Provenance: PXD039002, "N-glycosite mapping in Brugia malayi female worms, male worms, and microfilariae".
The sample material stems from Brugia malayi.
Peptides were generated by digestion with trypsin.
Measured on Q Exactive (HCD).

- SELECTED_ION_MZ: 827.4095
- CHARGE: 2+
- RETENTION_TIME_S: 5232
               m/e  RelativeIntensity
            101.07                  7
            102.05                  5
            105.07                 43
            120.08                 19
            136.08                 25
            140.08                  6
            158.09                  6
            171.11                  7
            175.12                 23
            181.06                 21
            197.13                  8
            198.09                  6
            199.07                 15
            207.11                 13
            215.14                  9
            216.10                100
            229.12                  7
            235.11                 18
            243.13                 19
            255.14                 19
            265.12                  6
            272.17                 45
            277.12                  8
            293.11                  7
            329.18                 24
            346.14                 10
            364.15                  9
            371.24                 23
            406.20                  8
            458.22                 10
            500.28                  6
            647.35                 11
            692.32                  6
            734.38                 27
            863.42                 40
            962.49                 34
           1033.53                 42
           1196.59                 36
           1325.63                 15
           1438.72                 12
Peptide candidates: {"SQLEYAVESFEVPR": "99%"}
Matched intensity: 91%; Backbone bonds with an ion: 12 of 13; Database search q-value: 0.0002
Fragment ions: y1 +R at 175.12 | y2 +P at 272.17 | y3 +V at 371.24 | y4 +E at 500.28 | y5 +F at 647.35 | y6 +S at 734.38 | y7 +E at 863.42 | y8 +V at 962.49 | y9 +A at 1033.53 | y10 +Y at 1196.59 | y11 +E at 1325.63 | y12 +L at 1438.72 | b2 +SQ at 216.10 | b3 +L at 329.18 | b4 +E at 458.22 | b6 +YA at 692.32 | y1-NH3 at 158.09 | y2-NH3 at 255.14 | b2-H2O at 198.09 | b2-NH3 at 199.07 | internal-AV at 171.11 | internal-VP at 197.13 | internal-YA-CO at 207.11 | internal-LE-CO at 215.14 | internal-VE at 229.12 | internal-YA at 235.11 | internal-LE at 243.13 | internal-EY-CO at 265.12 | internal-FE at 277.12 | internal-EY at 293.11 | internal-EYA-H2O at 346.14 | internal-EYA at 364.15 | internal-LEY at 406.20 | Imm-Q at 101.07 | Imm-E at 102.05 | Imm-F at 120.08 | Imm-Y at 136.08